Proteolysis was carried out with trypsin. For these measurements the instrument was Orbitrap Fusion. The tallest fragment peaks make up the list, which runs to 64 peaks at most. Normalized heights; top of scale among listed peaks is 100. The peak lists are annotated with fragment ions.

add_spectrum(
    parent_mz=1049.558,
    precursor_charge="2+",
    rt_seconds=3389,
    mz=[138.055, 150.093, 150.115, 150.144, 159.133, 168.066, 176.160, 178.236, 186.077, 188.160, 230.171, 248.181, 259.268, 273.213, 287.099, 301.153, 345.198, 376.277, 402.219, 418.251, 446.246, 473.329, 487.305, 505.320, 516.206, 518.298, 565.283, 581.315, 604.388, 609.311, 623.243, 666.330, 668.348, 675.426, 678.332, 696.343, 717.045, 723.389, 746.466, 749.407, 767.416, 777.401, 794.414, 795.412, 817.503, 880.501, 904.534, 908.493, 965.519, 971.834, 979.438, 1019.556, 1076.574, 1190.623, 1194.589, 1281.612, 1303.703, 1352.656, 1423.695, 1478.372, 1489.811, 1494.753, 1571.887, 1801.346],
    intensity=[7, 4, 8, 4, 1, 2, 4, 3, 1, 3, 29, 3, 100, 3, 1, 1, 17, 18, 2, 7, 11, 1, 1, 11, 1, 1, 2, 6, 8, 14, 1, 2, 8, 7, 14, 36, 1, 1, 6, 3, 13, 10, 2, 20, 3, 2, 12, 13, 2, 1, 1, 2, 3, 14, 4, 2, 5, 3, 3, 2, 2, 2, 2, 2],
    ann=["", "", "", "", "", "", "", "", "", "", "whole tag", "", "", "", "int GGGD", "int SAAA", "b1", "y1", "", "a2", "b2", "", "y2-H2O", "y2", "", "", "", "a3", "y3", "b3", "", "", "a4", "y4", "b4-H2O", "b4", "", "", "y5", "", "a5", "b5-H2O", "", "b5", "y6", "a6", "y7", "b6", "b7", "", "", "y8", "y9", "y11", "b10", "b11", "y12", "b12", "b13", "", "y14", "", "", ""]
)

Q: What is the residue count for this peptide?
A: Residues: 17.

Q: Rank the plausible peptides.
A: [TMT6plex]-DTYSVIGGGDSAAAVEK[TMT6plex] 99%